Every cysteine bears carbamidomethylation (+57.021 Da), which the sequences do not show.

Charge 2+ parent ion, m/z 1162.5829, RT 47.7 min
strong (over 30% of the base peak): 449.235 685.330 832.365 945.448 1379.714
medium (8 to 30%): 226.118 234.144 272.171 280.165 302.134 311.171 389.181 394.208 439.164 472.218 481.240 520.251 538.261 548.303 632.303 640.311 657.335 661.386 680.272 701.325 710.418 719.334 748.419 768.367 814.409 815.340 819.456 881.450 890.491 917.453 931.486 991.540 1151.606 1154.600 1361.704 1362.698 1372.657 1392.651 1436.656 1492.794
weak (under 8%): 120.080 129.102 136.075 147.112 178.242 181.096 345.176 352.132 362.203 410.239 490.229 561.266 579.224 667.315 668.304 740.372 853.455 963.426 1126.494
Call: YVLNLIDTPGHVDFSYEVSR
Estimated probability: 0.60
Other candidates: anything else, probability 0.40
Identified fragments: 120.080 immonium F, 136.075 immonium Y, 740.372 y6, 1392.651 y12
Probable second peptide in the scan: SDVLGTTDVPNVVM[Oxidation]TVTDDDSK, 2+, precursor 1162.54. Ions: 147.112 y1, 234.144 y2, 302.134 b3, 579.224 y5, 680.272 y6, 1126.494 y10, 1436.656 y13

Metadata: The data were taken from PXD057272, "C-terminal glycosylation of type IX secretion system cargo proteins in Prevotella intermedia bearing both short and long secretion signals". Derived from Prevotella intermedia ATCC 25611 = DSM 20706. Experimental condition: strain: ATCC 25611; medium: brain-heart infusion and tryptic soy broth with hemin, vitamin K and cysteine; time: 24 h growth. enzyme=trypsin. Recorded on Orbitrap Fusion Lumos.